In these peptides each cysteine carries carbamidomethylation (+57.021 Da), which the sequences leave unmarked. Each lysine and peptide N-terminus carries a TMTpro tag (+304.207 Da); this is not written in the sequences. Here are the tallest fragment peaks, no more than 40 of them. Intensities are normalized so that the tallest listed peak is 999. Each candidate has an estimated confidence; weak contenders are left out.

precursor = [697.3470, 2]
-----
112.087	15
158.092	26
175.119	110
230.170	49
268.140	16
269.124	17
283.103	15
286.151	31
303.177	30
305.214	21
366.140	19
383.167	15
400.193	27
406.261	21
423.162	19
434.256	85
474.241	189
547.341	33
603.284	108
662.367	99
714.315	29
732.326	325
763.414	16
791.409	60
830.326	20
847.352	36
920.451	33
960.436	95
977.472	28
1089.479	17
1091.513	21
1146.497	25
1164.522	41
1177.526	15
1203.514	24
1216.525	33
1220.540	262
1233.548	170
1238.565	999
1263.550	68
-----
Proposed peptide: ELDEEGNQR
Estimated confidence: very strong, 99%
Mods: only the fixed ones; Share of listed intensity explained: 45%; Bonds covered: 8 of 8; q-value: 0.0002; Source protein: Rho-associated protein kinase 1 (Rock1, P70335); Position in protein: 466-474; Organism: Mus musculus; Order taken from the database: none
Ions assigned:
-----
112.087	15 (immonium R-NH3)
158.092	26 (y1-NH3+)
175.119	110 (y1+)
230.170	49 (?)
268.140	16 (?)
269.124	17 (?)
283.103	15 (?)
286.151	31 (y2-NH3+)
303.177	30 (y2+)
305.214	21 (tag ion)
366.140	19 (?)
383.167	15 (?)
400.193	27 (y3-NH3+)
406.261	21 (a1+)
423.162	19 (?)
434.256	85 (b1+)
474.241	189 (y4+)
547.341	33 (b2+)
603.284	108 (y5+)
662.367	99 (b3+)
714.315	29 (y6-H2O+)
732.326	325 (y6+)
763.414	16 (a4+)
791.409	60 (b4+)
830.326	20 (y7-NH3+)
847.352	36 (y7+)
920.451	33 (b5+)
960.436	95 (y8+)
977.472	28 (b6+)
1089.479	17 (?)
1091.513	21 (b7+)
1146.497	25 (?)
1164.522	41 (?)
1177.526	15 (?)
1203.514	24 (?)
1216.525	33 (?)
1220.540	262 (?)
1233.548	170 (?)
1238.565	999 (?)
1263.550	68 (?)
-----

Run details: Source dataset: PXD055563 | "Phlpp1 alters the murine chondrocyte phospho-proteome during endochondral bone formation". The sample originates from Mus musculus. The sample: material: chondrocytes; extract: total protein (unenriched); fraction: 01. Digestion: trypsin. Measurements were performed with Orbitrap Fusion Lumos as the instrument.